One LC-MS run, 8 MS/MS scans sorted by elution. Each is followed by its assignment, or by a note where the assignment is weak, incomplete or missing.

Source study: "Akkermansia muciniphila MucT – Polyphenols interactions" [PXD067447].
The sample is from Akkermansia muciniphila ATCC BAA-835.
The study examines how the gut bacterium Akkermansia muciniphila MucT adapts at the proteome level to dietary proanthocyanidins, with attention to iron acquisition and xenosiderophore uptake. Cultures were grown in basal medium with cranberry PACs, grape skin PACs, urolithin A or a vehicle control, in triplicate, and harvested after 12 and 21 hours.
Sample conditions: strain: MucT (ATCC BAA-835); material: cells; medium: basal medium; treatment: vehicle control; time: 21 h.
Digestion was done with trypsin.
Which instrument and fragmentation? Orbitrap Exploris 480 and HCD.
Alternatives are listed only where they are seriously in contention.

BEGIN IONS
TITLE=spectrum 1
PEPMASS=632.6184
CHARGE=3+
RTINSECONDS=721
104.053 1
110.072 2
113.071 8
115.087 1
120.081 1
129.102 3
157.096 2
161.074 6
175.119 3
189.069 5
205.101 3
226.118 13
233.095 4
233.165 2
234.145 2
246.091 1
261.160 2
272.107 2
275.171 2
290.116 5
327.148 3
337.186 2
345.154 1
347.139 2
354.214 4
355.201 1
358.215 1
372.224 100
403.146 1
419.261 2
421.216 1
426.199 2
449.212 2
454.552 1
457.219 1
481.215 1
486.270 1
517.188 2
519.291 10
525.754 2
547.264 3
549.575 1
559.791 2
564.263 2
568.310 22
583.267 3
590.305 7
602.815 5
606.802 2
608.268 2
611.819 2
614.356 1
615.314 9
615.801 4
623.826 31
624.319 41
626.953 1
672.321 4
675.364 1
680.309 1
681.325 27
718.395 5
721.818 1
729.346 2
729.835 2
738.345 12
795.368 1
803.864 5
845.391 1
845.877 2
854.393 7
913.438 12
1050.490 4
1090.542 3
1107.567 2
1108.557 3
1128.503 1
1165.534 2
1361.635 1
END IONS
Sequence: GMTMNPVDHPN[-17.0265]GGGEGKSK
Chance of being right: 70%
Runners-up: another sequence or form, probability 30%
Explained peaks: 234.145 y2 +SK, 419.261 y4 +GK, 913.438 y10, 457.219 y10^2, 1050.490 y11 +H, 525.754 y11^2, 1165.534 y12 +D, 583.267 y12^2, 1361.635 y14 +PV, 681.325 y14^2, 738.345 y15^2 +N, 803.864 y16^2 +M, 854.393 y17^2 +T, 189.069 b2 +GM, 290.116 b3 +T, 129.102 y1-H2O, 672.321 y14-H2O^2, 729.346 y15-H2O^2, 729.835 y15-NH3^2, 795.368 y16-NH3^2, 845.391 y17-H2O^2, 845.877 y17-NH3^2, 272.107 b3-H2O, 403.146 b4-H2O, 517.188 b5-H2O, 161.074 a2, 626.953 prec-NH3^3, 347.139 int TMN, 426.199 int NPVD, 449.212 int PVDH, 104.053 immonium M, 110.072 immonium H

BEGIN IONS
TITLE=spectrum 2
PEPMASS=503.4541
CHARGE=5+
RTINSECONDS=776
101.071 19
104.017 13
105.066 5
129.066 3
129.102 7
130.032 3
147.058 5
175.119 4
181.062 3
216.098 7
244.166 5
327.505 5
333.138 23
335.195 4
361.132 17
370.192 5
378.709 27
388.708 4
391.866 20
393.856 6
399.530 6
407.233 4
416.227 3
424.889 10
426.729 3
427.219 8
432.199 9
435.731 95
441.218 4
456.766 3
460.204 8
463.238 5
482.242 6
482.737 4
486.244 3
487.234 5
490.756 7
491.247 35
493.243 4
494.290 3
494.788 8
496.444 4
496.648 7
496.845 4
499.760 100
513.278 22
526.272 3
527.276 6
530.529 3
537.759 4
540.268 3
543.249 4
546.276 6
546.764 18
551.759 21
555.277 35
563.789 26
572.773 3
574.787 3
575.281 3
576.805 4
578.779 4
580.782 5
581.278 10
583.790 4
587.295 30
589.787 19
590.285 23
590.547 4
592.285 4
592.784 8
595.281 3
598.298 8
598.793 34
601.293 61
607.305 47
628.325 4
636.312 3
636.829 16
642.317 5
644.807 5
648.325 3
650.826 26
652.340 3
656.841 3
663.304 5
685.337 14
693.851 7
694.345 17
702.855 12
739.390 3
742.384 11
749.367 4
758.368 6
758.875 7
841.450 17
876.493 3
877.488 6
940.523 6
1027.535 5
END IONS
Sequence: C[+71.0371]WVNKRDEVVSQQNSRPSGPR
Chance of being right: 75%
Runners-up: another sequence or form, probability 25%
Explained peaks: 175.119 y1 +R, 416.227 y4 +SGP, 513.278 y5 +P, 335.195 y6^2 +R, 378.709 y7^2 +S, 435.731 y8^2 +N, 499.760 y9^2 +Q, 563.789 y10^2 +Q, 607.305 y11^2 +S, 656.841 y12^2 +V, 1027.535 y18^2, 361.132 b2 +C[+71.0371]W, 460.204 b3 +V, 487.234 b7^2, 551.759 b8^2 +E, 601.293 b9^2 +V, 650.826 b10^2 +V, 694.345 b11^2 +S, 463.238 b11^3, 758.368 b12^2 +Q, 739.390 y7-NH3, 370.192 y7-NH3^2, 426.729 y8-H2O^2, 427.219 y8-NH3^2, 490.756 y9-H2O^2, 491.247 y9-NH3^2, 555.277 y10-NH3^2, 598.298 y11-H2O^2, 598.793 y11-NH3^2, 648.325 y12-NH3^2, 543.249 b8-NH3^2, 592.285 b9-H2O^2, 592.784 b9-NH3^2, 642.317 b10-NH3^2, 685.337 b11-H2O^2, 749.367 b12-H2O^2, 147.058 a1, 333.138 a2, 216.098 int SQ, 486.244 int QNSR, 101.071 immonium Q, 758.875 b12^2 M+1

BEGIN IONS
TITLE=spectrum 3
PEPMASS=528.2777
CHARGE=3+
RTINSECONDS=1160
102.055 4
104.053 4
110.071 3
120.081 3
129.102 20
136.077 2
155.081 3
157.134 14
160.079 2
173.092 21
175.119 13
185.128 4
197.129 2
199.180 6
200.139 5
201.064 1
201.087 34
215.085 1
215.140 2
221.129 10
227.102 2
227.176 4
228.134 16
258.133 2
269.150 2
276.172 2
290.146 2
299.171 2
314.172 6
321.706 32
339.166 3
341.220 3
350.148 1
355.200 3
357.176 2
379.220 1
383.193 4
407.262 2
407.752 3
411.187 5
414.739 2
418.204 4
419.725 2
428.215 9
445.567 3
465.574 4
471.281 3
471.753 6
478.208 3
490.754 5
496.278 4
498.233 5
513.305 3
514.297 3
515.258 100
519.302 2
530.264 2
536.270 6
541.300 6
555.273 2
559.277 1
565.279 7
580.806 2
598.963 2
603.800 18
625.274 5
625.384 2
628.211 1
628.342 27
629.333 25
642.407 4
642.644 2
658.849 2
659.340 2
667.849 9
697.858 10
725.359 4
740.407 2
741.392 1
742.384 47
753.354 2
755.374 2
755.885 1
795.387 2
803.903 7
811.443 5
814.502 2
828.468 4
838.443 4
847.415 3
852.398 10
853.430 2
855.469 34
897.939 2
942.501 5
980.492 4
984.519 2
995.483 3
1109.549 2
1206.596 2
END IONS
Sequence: TFKPEKGGLFC[+71.0371]ER
Chance of being right: 40%
Runners-up: another sequence or form, probability 60%
Explained peaks: 175.119 y1 +R, 478.208 y3 +C[+71.0371]E, 625.274 y4 +F, 795.387 y6 +GL, 852.398 y7 +G, 980.492 y8 +K, 490.754 y8^2, 1109.549 y9 +E, 555.273 y9^2, 1206.596 y10 +P, 603.800 y10^2, 667.849 y11^2 +K, 445.567 y11^3, 741.392 y12^2 +F, 658.849 y11-H2O^2, 659.340 y11-NH3^2, 221.129 a2, 102.055 immonium E, 120.081 immonium F

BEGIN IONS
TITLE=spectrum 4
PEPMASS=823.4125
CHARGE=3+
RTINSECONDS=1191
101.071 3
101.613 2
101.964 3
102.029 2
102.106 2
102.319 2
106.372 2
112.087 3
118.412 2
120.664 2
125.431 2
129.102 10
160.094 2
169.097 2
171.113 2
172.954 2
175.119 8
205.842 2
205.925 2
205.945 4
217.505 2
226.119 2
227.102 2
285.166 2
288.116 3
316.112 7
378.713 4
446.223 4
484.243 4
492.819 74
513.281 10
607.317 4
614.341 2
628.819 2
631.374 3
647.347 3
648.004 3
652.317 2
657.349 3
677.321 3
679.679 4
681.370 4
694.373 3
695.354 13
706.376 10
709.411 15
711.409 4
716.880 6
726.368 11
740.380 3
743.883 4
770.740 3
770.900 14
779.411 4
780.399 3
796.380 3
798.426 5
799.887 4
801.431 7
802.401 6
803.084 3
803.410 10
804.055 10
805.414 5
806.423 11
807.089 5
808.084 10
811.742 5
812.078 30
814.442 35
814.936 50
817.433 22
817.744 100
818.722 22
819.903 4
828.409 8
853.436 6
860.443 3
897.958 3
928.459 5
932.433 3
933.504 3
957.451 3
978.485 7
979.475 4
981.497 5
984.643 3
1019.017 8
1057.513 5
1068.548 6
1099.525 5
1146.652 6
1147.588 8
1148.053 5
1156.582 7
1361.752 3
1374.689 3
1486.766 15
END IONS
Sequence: [+26.0157]-CWVNKRDEVVSQQNSRPSGPR
Chance of being right: 40%
Runners-up: another sequence or form, probability 60%
Explained peaks: 175.119 y1 +R, 513.281 y5, 378.713 y7^2 +SR, 607.317 y11^2, 706.376 y13^2 +VV, 770.900 y14^2 +E, 828.409 y15^2 +D, 316.112 b2 +[+26.0157]-CW, 928.459 b7, 1057.513 b8 +E, 1156.582 b9 +V, 799.887 b13^2, 978.485 b16^2 +NSR, 853.436 y8-NH3, 981.497 y9-NH3, 819.903 y15-NH3^2, 897.958 y16-NH3^2, 1019.017 y18-NH3^2, 1068.548 y19-NH3^2, 796.380 b6-NH3, 288.116 a2, 817.744 prec-NH3^3, 101.071 immonium Q, 112.087 immonium R-NH3

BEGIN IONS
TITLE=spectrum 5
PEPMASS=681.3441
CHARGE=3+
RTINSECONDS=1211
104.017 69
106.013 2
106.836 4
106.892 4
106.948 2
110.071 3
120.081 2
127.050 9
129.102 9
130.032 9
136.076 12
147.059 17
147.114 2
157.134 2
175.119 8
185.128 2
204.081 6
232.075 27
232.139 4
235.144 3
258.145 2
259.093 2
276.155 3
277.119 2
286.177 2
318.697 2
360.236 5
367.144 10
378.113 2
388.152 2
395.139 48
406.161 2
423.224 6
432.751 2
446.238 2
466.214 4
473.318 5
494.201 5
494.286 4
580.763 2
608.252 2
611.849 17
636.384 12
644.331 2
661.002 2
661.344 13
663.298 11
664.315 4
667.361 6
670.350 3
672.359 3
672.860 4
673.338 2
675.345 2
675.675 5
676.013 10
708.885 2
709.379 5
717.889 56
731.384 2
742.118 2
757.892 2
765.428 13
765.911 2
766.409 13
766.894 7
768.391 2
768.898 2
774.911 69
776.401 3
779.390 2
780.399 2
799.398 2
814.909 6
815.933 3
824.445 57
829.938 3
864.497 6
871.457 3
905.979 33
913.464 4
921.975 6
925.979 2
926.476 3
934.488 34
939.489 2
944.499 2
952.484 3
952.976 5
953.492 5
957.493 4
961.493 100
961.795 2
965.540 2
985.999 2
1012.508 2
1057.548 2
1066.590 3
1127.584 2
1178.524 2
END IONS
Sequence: C[+71.0371]GYVNPDRTTVEYIKGR
Chance of being right: 90%
Modifications: propionamide on C1 | Precursor error: +2.6 ppm | Matched intensity: 55% | Residues whose order the peaks leave open: P6-D7
Explained peaks: 175.119 y1 +R, 232.139 y2 +G, 360.236 y3 +K, 473.318 y4 +I, 636.384 y5 +Y, 318.697 y5^2, 765.428 y6 +E, 864.497 y7 +V, 432.751 y7^2, 965.540 y8 +T, 1066.590 y9 +T, 611.849 y10^2 +R, 717.889 y12^2 +PD, 774.911 y13^2 +N, 824.445 y14^2 +V, 905.979 y15^2 +Y, 934.488 y16^2 +G, 232.075 b2 +C[+71.0371]G, 395.139 b3 +Y, 608.252 b5 +VN, 1178.524 b10, 708.885 y12-H2O^2, 709.379 y12-NH3^2, 765.911 y13-H2O^2, 815.933 y14-NH3^2, 925.979 y16-NH3^2, 580.763 b10-H2O^2, 147.059 a1, 204.081 a2, 367.144 a3, 675.345 prec-H2O^3, 670.350 int PDRTTV, 136.076 immonium Y, 675.675 prec-H2O^3 M+1, 676.013 prec-H2O^3 M+2, 926.476 y16-NH3^2 M+1

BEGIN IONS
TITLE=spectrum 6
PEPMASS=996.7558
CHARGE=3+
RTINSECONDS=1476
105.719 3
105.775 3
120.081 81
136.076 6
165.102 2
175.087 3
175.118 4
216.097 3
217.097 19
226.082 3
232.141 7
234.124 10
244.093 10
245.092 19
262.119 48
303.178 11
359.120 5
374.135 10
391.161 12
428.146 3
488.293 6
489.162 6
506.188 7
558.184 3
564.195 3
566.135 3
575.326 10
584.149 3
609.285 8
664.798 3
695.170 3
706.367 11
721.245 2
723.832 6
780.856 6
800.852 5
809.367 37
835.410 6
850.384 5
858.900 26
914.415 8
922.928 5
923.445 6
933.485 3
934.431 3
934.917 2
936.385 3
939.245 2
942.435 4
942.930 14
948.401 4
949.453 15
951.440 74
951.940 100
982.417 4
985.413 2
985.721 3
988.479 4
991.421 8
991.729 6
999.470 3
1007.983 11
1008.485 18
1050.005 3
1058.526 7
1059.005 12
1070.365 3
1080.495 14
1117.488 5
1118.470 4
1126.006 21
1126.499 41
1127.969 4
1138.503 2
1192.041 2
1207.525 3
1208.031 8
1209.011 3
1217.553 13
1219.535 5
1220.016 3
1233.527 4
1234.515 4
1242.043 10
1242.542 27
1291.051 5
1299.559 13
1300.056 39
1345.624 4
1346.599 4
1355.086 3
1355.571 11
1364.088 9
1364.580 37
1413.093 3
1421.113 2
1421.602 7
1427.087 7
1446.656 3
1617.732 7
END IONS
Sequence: FNEDCYCT[-18.0106]IGQVGNTQH[+15.9949]MNEMSGKAGR
Chance of being right: 60%
Runners-up: FNEDCYCT[-18.0106]IGQVGNTQHM[+15.9949]NEMSGKAGR, probability 10%; FNEDCYCTIGQVGNT[-18.0106]QHM[+15.9949]NEMSGKAGR, probability 10%; another sequence or form, probability 20%
Explained peaks for the first candidate: 175.118 y1 +R, 232.141 y2 +G, 303.178 y3 +A, 488.293 y5 +GK, 575.326 y6 +S, 706.367 y7 +M, 835.410 y8 +E, 949.453 y9 +N, 1080.495 y10 +M, 1242.043 y23^2, 1299.559 y24^2 +D, 262.119 b2 +FN, 391.161 b3 +E, 506.188 b4 +D, 1291.051 y24-NH3^2, 1355.571 y25-NH3^2, 245.092 b2-NH3, 374.135 b3-NH3, 489.162 b4-NH3, 234.124 a2, 359.120 int NED, 120.081 immonium F, 136.076 immonium Y, 1242.542 y23^2 M+1, 1300.056 y24^2 M+1

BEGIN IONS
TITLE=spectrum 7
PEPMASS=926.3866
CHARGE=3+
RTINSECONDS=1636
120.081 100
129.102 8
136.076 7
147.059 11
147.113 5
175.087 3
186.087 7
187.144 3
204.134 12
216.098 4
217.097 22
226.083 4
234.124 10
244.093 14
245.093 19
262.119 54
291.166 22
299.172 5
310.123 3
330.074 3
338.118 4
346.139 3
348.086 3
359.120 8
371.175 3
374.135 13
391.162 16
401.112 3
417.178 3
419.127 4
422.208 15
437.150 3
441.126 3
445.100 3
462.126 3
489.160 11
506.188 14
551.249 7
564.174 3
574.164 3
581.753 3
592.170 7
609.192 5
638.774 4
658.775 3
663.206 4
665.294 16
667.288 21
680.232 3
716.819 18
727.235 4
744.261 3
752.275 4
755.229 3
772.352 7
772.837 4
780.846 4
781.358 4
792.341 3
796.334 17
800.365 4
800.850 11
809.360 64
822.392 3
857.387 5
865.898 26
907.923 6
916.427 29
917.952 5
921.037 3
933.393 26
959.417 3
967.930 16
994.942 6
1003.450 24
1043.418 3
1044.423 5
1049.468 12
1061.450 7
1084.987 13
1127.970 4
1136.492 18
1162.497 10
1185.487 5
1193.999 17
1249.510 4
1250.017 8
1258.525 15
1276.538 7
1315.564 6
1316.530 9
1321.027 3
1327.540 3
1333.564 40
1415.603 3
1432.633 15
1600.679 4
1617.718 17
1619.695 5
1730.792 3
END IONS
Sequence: FNEDCYC[+71.0371]TIGQVGNTQHMNEMSGK
Chance of being right: 75%
Runners-up: another sequence or form, probability 25%
Explained peaks: 147.113 y1 +K, 204.134 y2 +G, 291.166 y3 +S, 422.208 y4 +M, 551.249 y5 +E, 665.294 y6 +N, 796.334 y7 +M, 933.393 y8 +H, 1061.450 y9 +Q, 1162.497 y10 +T, 581.753 y10^2, 1276.538 y11 +N, 638.774 y11^2, 1333.564 y12 +G, 667.288 y12^2, 1432.633 y13 +V, 716.819 y13^2, 780.846 y14^2 +Q, 1617.718 y15 +G, 809.360 y15^2, 1730.792 y16 +I, 865.898 y16^2, 916.427 y17^2 +T, 1003.450 y18^2 +C[+71.0371], 1084.987 y19^2 +Y, 1136.492 y20^2 +C, 1193.999 y21^2 +D, 1258.525 y22^2 +E, 262.119 b2 +FN, 391.162 b3 +E, 506.188 b4 +D, 609.192 b5 +C, 129.102 y1-H2O, 1044.423 y9-NH3, 1316.530 y12-NH3, 658.775 y12-NH3^2, 1415.603 y13-NH3, 1600.679 y15-NH3, 800.850 y15-NH3^2, 857.387 y16-NH3^2, 994.942 y18-NH3^2, 1127.970 y20-NH3^2, 1185.487 y21-NH3^2, 1249.510 y22-H2O^2, 1250.017 y22-NH3^2, 245.093 b2-NH3, 374.135 b3-NH3, 489.160 b4-NH3, 592.170 b5-NH3, 755.229 b6-NH3, 234.124 a2, 186.087 int GQ, 216.098 int NT, 226.083 int NE-H2O, 244.093 int NE, 299.172 int IGQ, 310.123 int YC[+71.0371]-CO, 330.074 int EDC-H2O, 338.118 int YC[+71.0371], 348.086 int EDC, 359.120 int NED, 441.126 int CYC[+71.0371], 462.126 int NEDC, 120.081 immonium F, 136.076 immonium Y

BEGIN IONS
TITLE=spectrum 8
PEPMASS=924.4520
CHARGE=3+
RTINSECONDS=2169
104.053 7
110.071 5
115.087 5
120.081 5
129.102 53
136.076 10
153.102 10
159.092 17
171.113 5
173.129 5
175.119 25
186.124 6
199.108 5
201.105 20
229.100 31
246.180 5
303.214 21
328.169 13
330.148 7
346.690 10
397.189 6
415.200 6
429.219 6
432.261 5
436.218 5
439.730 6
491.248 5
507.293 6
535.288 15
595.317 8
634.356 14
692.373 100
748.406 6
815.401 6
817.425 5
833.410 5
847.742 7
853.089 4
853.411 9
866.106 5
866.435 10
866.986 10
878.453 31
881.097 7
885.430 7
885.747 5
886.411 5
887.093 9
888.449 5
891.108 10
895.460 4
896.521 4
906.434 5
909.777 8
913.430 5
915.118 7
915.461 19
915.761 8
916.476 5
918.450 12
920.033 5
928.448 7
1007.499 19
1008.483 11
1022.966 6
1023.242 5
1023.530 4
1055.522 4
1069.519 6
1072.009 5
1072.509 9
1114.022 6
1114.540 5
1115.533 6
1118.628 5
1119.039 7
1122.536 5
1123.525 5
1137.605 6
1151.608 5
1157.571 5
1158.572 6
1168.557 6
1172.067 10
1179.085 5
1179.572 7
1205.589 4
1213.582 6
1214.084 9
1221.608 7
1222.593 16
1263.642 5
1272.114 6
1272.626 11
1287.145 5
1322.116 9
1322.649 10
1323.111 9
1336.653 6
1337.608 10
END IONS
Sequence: KGSYVVNCAIT[-18.0106]PM[+15.9949]VSLCEWPYEKR
Chance of being right: 45%
Runners-up: KGSYVVNCAITPM[+15.9949]VS[-18.0106]LCEWPYEKR, probability 25%; KGSYVVNCAITPM[+15.9949]VSLCE[-18.0106]WPYEKR, probability 5%; another sequence or form, probability 25%
Explained peaks for the first candidate: 175.119 y1 +R, 303.214 y2 +K, 432.261 y3 +E, 595.317 y4 +Y, 692.373 y5 +P, 346.690 y5^2, 878.453 y6 +W, 439.730 y6^2, 1007.499 y7 +E, 1119.039 y19^2, 1168.557 y20^2 +V, 1322.116 y23^2 +GSY, 186.124 b2 +KG, 436.218 b4 +SY, 535.288 b5 +V, 634.356 b6 +V, 748.406 b7 +N, 1205.589 y9-H2O, 507.293 a5, 918.450 prec-H2O^3, 104.053 immonium M, 136.076 immonium Y, 159.092 immonium W